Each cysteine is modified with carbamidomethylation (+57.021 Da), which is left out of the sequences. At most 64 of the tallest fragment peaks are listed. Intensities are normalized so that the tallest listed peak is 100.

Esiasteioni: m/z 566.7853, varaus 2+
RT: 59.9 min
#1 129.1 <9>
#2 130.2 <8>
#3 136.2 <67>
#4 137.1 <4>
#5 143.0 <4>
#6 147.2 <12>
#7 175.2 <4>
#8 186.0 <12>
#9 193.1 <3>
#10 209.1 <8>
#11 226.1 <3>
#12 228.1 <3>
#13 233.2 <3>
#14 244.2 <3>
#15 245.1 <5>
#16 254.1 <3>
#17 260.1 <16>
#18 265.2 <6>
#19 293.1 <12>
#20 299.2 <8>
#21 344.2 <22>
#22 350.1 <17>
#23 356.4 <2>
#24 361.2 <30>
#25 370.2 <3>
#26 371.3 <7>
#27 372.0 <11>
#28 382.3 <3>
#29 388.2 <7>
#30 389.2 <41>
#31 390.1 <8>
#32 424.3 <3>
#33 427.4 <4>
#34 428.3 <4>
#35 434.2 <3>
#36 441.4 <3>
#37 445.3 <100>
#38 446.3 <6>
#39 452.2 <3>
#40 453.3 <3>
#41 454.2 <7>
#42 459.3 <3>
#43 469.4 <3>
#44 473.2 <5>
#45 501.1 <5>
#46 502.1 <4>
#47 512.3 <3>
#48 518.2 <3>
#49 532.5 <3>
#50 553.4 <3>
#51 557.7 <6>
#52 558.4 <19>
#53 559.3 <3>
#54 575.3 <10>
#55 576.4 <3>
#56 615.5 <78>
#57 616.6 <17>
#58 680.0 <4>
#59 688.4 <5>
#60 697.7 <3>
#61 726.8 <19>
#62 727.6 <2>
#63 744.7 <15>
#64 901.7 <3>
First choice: (-17.03)-QNYEGLGQIK - very high
PTMs: cyclisation to pyroglutamate on the N-terminus | Precursor mass error: +0.0 ppm | Matched intensity: 70% | Observed mass: 1131.556 Da | Residues the ladder does not order: Q1-N2
Fragment annotation:
#1 129.1 <9> (y1-H2O)
#2 130.2 <8> (n/a)
#3 136.2 <67> (immonium Y)
#4 137.1 <4> (n/a)
#5 143.0 <4> (n/a)
#6 147.2 <12> (y1)
#7 175.2 <4> (n/a)
#8 186.0 <12> (n/a)
#9 193.1 <3> (n/a)
#10 209.1 <8> (b2-NH3)
#11 226.1 <3> (b2)
#12 228.1 <3> (n/a)
#13 233.2 <3> (n/a)
#14 244.2 <3> (n/a)
#15 245.1 <5> (n/a)
#16 254.1 <3> (n/a)
#17 260.1 <16> (y2)
#18 265.2 <6> (n/a)
#19 293.1 <12> (n/a)
#20 299.2 <8> (n/a)
#21 344.2 <22> (n/a)
#22 350.1 <17> (n/a)
#23 356.4 <2> (n/a)
#24 361.2 <30> (a3)
#25 370.2 <3> (y3-H2O)
#26 371.3 <7> (n/a)
#27 372.0 <11> (b3-NH3)
#28 382.3 <3> (n/a)
#29 388.2 <7> (y3)
#30 389.2 <41> (b3)
#31 390.1 <8> (b3 M+1)
#32 424.3 <3> (n/a)
#33 427.4 <4> (y4-H2O)
#34 428.3 <4> (y4-NH3)
#35 434.2 <3> (n/a)
#36 441.4 <3> (n/a)
#37 445.3 <100> (y4)
#38 446.3 <6> (y4 M+1)
#39 452.2 <3> (n/a)
#40 453.3 <3> (n/a)
#41 454.2 <7> (n/a)
#42 459.3 <3> (n/a)
#43 469.4 <3> (n/a)
#44 473.2 <5> (n/a)
#45 501.1 <5> (b4-NH3)
#46 502.1 <4> (n/a)
#47 512.3 <3> (n/a)
#48 518.2 <3> (b4)
#49 532.5 <3> (n/a)
#50 553.4 <3> (n/a)
#51 557.7 <6> (n/a)
#52 558.4 <19> (y5)
#53 559.3 <3> (y5 M+1)
#54 575.3 <10> (b5)
#55 576.4 <3> (b5 M+1)
#56 615.5 <78> (y6)
#57 616.6 <17> (y6 M+1)
#58 680.0 <4> (n/a)
#59 688.4 <5> (b6)
#60 697.7 <3> (n/a)
#61 726.8 <19> (n/a)
#62 727.6 <2> (n/a)
#63 744.7 <15> (y7)
#64 901.7 <3> (n/a)

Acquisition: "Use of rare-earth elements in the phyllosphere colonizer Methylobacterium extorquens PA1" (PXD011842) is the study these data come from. The origin of the sample is Methylorubrum extorquens PA1. Cells lysed in 8 M urea by sonication, reduced with TCEP, alkylated with iodoacetamide, trypsin-digested, C18-desalted; nanoLC on a 50 cm EASY-Spray C18 column, Orbitrap Fusion DDA top-speed with HCD and ion-trap MS2. The sample: strain: PA1; material: bacterial cells. Enzyme: trypsin. Mass spectrometer: Orbitrap Fusion. Fragmentation method: HCD. The fragment scans are low resolution (about ±0.5 m/z).